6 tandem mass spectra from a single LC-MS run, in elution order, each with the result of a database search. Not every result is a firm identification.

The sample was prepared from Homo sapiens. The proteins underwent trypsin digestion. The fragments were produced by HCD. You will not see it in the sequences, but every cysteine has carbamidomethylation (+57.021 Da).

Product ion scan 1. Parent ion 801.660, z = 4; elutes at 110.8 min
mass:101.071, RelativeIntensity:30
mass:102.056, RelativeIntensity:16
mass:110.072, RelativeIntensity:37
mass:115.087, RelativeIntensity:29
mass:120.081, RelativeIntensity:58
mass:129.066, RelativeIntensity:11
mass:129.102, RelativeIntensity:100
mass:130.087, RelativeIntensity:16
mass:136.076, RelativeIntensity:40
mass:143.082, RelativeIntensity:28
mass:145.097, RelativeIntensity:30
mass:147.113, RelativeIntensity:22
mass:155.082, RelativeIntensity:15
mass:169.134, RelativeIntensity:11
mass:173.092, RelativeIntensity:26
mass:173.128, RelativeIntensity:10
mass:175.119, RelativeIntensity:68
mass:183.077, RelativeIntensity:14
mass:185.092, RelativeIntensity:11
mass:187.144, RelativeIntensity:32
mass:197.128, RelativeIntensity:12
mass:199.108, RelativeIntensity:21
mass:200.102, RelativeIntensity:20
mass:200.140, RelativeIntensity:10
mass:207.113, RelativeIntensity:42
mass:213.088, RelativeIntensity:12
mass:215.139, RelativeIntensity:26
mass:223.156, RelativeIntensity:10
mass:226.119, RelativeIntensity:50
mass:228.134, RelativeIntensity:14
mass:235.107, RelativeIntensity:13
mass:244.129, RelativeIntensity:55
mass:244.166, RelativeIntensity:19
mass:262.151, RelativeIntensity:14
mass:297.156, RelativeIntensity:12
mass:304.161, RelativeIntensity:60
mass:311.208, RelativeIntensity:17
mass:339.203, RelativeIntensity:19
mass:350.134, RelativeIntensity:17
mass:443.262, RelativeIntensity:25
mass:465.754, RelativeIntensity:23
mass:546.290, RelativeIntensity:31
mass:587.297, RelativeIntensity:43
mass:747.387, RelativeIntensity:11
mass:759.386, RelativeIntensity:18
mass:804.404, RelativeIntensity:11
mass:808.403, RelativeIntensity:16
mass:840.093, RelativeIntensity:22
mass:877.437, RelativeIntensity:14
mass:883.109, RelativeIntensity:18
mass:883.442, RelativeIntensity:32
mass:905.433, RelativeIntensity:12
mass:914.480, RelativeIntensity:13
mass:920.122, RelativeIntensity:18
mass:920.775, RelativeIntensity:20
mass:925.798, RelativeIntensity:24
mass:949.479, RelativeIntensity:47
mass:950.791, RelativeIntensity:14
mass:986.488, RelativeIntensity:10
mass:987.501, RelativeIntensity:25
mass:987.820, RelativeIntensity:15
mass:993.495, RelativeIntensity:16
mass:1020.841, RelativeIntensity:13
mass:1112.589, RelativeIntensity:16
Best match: AATLAQELEKFNRDQKADQDRLDLEER at M+1
Estimated confidence: probable, 90%
Next best: -
Calculated mass: 3201.6014 Da
Cleavages seen: 13 of 26
From protein: Structural maintenance of chromosomes protein 1A (SMC1A, Q14683)
Protein's organism: Homo sapiens
What each peak is:
mz,ion
175.119,y1
304.161,y2
120.081,immonium F
244.129,b3
226.119,b3-H2O
949.479,y23(3+)
587.297,y9(2+)
883.442,y21(3+) iso1
546.290,y4
101.071,immonium Q
115.087,a2
143.082,b2
925.798,y22(3+)
465.754,y7(2+)
840.093,y20(3+)
339.203,b4-H2O
759.386,y18(3+)
883.109,y21(3+)
102.056,immonium E
808.403,y13(2+)
1020.841,y25(3+)

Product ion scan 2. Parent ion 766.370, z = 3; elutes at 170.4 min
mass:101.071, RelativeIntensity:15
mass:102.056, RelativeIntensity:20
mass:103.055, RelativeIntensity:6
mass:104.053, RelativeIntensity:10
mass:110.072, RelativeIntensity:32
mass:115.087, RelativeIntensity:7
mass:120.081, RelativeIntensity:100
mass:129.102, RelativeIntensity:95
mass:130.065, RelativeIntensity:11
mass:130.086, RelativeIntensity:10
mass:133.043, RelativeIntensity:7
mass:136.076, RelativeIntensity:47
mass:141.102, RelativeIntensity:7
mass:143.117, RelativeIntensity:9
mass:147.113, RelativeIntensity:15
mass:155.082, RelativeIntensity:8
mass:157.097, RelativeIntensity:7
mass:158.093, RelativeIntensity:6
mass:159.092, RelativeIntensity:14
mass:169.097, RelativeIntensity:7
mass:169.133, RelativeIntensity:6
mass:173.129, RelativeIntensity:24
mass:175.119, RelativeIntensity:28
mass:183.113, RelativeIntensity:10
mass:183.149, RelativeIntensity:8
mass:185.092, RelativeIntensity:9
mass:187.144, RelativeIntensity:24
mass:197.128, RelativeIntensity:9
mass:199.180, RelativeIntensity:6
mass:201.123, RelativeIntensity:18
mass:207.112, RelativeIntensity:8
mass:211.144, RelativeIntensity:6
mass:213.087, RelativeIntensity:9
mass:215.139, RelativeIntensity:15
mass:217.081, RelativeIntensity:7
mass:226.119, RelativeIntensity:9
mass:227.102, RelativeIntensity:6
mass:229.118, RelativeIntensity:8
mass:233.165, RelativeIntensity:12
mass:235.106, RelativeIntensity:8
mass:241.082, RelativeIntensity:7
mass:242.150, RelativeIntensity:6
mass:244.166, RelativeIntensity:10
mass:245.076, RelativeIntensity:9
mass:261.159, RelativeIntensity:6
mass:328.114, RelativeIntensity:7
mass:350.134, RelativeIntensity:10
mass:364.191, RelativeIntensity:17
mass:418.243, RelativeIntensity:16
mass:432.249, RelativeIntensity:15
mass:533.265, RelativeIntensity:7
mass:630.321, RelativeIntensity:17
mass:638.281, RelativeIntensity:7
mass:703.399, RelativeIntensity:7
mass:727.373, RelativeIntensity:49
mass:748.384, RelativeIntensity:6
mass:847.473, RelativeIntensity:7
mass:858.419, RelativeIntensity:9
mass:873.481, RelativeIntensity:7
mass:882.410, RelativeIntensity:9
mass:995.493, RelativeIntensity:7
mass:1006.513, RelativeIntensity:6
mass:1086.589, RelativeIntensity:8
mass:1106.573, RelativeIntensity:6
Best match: KGAWYFEITVDEMPPDTAAR
Estimated confidence: probable, 90%
Next best: -
Calculated mass: 2296.0834 Da
Cleavages seen: 8 of 19
From protein: Set1/Ash2 histone methyltransferase complex subunit ASH2 (ASH2L, Q9UBL3)
Protein's organism: Homo sapiens
What each peak is:
mz,ion
120.081,b3-H2O(2+)
727.373,y7
136.076,immonium Y
175.119,y1
102.056,immonium E
364.191,y7(2+)
630.321,y6
418.243,y4
159.092,immonium W
104.053,immonium M
882.410,b7
858.419,y8
995.493,b8
169.097,b2-NH3
533.265,y5
158.093,y1-NH3

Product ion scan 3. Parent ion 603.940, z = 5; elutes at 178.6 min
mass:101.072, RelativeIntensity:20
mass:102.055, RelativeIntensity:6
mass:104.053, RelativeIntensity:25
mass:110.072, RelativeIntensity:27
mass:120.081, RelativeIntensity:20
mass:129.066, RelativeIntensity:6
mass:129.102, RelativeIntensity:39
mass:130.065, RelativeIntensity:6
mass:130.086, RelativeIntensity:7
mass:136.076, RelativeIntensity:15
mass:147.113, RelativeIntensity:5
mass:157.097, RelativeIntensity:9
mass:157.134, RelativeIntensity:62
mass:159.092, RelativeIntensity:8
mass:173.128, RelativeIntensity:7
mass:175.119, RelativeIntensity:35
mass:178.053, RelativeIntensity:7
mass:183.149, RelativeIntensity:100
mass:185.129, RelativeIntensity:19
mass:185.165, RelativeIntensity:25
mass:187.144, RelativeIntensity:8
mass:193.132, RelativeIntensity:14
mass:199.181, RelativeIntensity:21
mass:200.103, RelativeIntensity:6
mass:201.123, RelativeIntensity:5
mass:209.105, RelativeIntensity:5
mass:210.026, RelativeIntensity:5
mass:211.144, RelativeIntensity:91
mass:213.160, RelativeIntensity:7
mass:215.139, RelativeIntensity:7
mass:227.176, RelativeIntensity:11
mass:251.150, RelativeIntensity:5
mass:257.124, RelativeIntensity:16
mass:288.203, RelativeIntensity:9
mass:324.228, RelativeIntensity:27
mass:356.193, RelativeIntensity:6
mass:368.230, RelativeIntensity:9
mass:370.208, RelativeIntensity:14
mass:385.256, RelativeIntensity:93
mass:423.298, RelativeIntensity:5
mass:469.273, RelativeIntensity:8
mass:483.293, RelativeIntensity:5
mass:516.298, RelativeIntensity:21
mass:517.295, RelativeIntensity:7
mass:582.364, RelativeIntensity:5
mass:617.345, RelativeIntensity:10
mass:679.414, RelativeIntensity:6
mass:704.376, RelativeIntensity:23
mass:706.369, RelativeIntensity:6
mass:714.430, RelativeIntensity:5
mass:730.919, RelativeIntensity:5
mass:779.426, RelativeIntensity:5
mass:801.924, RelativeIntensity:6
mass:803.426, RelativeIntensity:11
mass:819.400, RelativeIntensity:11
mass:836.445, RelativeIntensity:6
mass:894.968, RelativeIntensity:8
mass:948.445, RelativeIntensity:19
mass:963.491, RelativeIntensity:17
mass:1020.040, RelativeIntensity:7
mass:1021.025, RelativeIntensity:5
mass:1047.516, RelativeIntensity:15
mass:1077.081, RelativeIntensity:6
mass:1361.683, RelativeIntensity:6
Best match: ALPLIVGAQLIHADKLGEKVEDSTMPIR at M+1
Estimated confidence: probable, 90%
Next best: -
Calculated mass: 3013.6634 Da
Cleavages seen: 17 of 27
From protein: Heterochromatin protein 1-binding protein 3 (HP1BP3, Q5SSJ5)
Protein's organism: Homo sapiens
What each peak is:
mz,ion
183.149,int(LP-CO)
385.256,y3
211.144,int(LP)
157.134,a2
129.102,int(VG-CO)
175.119,y1
110.072,immonium H
324.228,int(LPL)
185.165,int(IV-CO)
104.053,immonium M
704.376,y6
199.181,int(LI-CO)
516.298,y4
101.072,immonium Q
948.445,y8
185.129,b2
963.491,y17(2+)
257.124,int(GAQ)
1047.516,y9
193.132,y3(2+)
370.208,int(GAQL)
803.426,y22(3+)
819.400,y7
227.176,int(LI)
617.345,y5
157.097,int(VG)
368.230,y3-NH3
288.203,y2
894.968,y16(2+)
213.160,int(IV)
1020.040,y18(2+)
129.066,int(GA)
836.445,y23(3+)
102.055,immonium E
1361.683,y12
200.103,int(AQ)
356.193,int(VGAQ)
801.924,y14(2+)
251.150,int(IH)
423.298,int(PLIV)
209.105,int(HA)

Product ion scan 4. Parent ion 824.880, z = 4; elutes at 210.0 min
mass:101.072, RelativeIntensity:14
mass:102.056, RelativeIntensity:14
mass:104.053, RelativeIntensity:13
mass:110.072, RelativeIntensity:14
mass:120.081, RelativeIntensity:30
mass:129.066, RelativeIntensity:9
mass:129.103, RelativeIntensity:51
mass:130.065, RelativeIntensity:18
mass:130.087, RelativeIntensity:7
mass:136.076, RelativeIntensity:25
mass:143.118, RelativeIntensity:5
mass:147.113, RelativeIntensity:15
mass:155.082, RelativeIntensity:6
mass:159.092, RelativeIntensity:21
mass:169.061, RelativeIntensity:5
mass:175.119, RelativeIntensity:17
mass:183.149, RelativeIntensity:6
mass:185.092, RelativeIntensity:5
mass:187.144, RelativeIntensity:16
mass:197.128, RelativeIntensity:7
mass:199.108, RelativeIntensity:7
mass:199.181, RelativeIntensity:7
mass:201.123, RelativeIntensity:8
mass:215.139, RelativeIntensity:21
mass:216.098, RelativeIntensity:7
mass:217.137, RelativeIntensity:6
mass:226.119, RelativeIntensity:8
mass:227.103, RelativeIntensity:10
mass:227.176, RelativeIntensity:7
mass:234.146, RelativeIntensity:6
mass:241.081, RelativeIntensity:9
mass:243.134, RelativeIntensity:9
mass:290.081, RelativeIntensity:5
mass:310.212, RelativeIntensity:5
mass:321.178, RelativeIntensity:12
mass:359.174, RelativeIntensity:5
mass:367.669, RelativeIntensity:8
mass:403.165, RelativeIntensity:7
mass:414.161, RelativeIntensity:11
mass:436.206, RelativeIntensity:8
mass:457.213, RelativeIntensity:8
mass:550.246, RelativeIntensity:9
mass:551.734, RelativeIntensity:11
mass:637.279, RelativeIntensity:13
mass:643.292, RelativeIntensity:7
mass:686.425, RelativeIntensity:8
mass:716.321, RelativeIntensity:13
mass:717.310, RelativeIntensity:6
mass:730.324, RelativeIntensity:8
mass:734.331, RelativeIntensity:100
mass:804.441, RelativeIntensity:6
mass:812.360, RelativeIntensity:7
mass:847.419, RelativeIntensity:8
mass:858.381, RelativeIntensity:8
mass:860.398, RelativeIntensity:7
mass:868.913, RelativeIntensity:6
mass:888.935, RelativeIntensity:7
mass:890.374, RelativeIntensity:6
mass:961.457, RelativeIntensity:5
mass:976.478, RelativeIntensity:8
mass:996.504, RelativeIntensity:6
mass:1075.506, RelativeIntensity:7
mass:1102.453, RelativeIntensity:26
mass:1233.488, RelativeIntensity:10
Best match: GQDRWSQEDMLTLLECMKNNLPSNDSSK
Estimated confidence: secure, 99%
Next best: -
Calculated mass: 3295.4908 Da
Cleavages seen: 18 of 27
From protein: Nucleolar transcription factor 1 (UBTF, P17480)
Protein's organism: Homo sapiens
What each peak is:
mz,ion
734.331,y7
129.103,y1-H2O
1102.453,b9
159.092,immonium W
215.139,int(LT)
187.144,int(LT-CO)
147.113,y1
102.056,immonium E
101.072,immonium Q
637.279,y6
104.053,immonium M
716.321,y7-H2O
321.178,y3
551.734,b9(2+)
414.161,int(PSND)
1233.488,b10
550.246,y5
243.134,int(LE)
847.419,y8
457.213,b4
436.206,y4
730.324,b6
858.381,b7
367.669,y7(2+)
197.128,int(LT-H2O)
403.165,int(LEC)
199.181,int(LL-CO)
130.087,y1-NH3
643.292,b5
860.398,y15-NH3(2+)
227.176,int(LL)
216.098,int(SQ)
812.360,y14(2+)
1075.506,y10
234.146,y2
717.310,y7-NH3
868.913,y15(2+)
185.092,int(PS)
169.061,b2-NH3
961.457,y9
290.081,int(EC)

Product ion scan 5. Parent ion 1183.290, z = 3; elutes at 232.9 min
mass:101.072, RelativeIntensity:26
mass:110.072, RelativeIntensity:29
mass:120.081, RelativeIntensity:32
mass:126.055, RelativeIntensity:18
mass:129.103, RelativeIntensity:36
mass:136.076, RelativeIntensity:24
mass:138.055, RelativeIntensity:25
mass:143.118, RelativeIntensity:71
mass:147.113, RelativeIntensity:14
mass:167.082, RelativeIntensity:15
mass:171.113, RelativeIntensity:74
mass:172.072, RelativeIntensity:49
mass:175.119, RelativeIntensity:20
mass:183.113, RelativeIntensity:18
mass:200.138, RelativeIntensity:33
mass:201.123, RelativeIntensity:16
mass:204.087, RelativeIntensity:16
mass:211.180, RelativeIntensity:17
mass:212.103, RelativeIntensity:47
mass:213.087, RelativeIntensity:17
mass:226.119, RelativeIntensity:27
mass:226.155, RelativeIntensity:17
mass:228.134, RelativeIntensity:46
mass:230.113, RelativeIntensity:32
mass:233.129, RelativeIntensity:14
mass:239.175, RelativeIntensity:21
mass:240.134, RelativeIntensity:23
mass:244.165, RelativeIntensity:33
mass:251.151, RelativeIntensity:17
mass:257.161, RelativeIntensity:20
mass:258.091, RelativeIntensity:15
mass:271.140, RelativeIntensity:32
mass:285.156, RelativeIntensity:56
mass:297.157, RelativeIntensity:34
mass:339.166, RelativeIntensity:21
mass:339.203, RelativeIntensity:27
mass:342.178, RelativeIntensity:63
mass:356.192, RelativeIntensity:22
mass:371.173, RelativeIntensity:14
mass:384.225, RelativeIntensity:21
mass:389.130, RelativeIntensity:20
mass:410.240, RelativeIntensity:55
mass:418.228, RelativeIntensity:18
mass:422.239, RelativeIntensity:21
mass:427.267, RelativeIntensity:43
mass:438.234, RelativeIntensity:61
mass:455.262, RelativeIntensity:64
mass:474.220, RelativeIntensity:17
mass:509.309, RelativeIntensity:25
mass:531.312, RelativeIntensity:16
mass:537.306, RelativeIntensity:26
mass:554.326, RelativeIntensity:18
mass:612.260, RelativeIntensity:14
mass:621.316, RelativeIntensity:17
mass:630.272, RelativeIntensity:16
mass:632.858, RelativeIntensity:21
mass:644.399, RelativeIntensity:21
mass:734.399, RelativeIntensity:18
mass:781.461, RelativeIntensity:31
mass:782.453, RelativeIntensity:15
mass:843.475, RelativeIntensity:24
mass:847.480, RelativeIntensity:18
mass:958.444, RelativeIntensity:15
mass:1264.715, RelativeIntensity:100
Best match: AVGNIVTGDDIQTQVILN(deam)CSALPCLLHLLSSPK
Estimated confidence: uncertain, 40%
Next best: AVGNIVTGDDIQTQ(deam)VILNCSALPCLLHLLSSPK (outside chance, 20%); AVGNIVTGDDIQ(deam)TQVILNCSALPCLLHLLSSPK (outside chance, 20%); AVGNIVTGDDIQTQVILNCSALPCLLHLLSSPK at M+1 (outside chance, 5%)
What each peak is, taking the likeliest candidate:
mz,ion
1264.715,y11
171.113,b2
143.118,a2
455.262,b5
342.178,b4
438.234,b5-NH3
285.156,int(GNI)
172.072,int(GN)
212.103,int(QT-H2O)
228.134,b3
427.267,a5
129.103,y1-H2O
200.138,a3
244.165,y2
230.113,int(QT)
271.140,int(VGN)
781.461,y7
110.072,immonium H
537.306,b6-NH3
101.072,immonium Q
384.225,int(VGNI)
644.399,y6
632.858,y11(2+)
389.130,int(TGDD)
554.326,b6
418.228,y4
734.399,int(PCLLHL)
183.113,int(VT-H2O)
251.151,int(LH)
226.155,y2-H2O
621.316,int(PCLLH)
531.312,y5
201.123,int(VT)
258.091,int(PC)
147.113,y1
371.173,int(LPC)

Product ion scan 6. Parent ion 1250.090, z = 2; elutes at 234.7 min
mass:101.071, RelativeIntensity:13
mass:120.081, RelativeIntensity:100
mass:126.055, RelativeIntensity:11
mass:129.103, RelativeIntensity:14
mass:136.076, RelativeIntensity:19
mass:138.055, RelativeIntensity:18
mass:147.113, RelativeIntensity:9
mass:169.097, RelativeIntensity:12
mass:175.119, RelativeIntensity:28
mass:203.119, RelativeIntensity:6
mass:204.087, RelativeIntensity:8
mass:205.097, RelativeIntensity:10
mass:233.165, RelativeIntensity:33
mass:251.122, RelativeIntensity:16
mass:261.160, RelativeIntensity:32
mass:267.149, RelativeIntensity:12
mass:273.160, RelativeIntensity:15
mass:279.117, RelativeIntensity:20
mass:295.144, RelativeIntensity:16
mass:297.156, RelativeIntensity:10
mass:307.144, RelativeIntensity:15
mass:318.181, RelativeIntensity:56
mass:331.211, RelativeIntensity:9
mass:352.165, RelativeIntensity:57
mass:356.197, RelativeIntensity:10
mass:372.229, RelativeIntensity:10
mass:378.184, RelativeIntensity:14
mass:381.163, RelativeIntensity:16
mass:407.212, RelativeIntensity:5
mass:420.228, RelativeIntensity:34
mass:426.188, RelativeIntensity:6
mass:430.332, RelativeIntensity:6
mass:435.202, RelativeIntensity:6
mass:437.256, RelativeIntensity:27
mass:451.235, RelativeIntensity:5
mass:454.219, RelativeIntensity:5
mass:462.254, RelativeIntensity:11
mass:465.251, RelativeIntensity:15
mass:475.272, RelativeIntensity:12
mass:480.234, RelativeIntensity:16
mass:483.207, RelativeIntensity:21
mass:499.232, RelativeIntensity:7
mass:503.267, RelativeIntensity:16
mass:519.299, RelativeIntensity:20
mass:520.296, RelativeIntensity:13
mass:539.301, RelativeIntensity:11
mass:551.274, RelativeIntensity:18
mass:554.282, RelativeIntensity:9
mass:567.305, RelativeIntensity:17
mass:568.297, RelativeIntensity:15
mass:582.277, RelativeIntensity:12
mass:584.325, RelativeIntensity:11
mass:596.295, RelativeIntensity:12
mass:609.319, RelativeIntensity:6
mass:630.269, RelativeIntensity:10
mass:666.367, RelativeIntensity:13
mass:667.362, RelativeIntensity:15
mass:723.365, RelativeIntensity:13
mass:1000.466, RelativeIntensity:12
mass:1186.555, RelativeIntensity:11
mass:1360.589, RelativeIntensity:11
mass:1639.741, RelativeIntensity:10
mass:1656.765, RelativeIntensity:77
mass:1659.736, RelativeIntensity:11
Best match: FLGFFMVPAQSSWNYNFMGVR at M+1
Estimated confidence: probable, 90%
Next best: -
Calculated mass: 2497.1711 Da
Cleavages seen: 12 of 20
From protein: Pre-mRNA-processing-splicing factor 8 (PRPF8, Q6P2Q9)
Protein's organism: Homo sapiens
What each peak is:
mz,ion
120.081,immonium F
1656.765,y14
352.165,int(GFF)
318.181,b3
233.165,a2
261.160,b2
175.119,y1
437.256,a4
483.207,int(GFFM)
136.076,immonium Y
465.251,b4
378.184,int(FMV)
101.071,immonium Q
723.365,y6
1000.466,y8
1360.589,y11
462.254,y4
1186.555,y9
297.156,int(PAQ)
1639.741,y14-NH3
331.211,y3
609.319,y5
426.188,int(FFM)